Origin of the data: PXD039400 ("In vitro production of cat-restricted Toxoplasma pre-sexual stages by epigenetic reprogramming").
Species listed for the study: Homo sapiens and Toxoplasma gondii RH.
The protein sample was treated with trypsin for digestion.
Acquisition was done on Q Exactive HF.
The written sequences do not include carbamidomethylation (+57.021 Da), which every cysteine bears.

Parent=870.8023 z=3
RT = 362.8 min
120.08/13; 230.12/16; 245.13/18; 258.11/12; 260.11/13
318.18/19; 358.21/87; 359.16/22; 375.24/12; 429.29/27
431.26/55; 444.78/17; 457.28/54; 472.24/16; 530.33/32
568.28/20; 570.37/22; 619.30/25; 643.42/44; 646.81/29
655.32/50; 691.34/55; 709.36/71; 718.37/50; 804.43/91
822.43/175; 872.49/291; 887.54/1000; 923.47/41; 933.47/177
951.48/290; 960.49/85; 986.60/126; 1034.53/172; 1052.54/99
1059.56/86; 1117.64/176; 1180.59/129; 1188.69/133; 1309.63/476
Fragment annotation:
318.18,y3
431.26,y4
530.33,y5
643.42,y6
887.54,y8
986.60,y9
1117.64,y10
1188.69,y11
709.36,b6
822.43,b7
951.48,b8
1052.54,b9
1180.59,b10
1309.63,b11
655.32,b11 2+
691.34,b6-H2O
804.43,b7-H2O
933.47,b8-H2O
1034.53,b9-H2O
646.81,b11-NH3 2+
230.12,int(TQ)
245.13,int(PF)
258.11,int(QE)
358.21,int(PFL)
457.28,int(VPFL)
472.24,int(LETQ)
570.37,int(PFLVL)
120.08,immonium F
Best candidate: EELSHLLETQELAMVPFLVLGNK (confident)
Mass error: +2.9 ppm
Share of listed intensity explained: 84%
Bond coverage: 14 of 22
Protein: Putative small GTP-binding protein sar1 (BN1205_030830, B9PZP3)
Residues: 108-130
Taxon: Toxoplasma gondii
Measured neutral mass: 2609.385 Da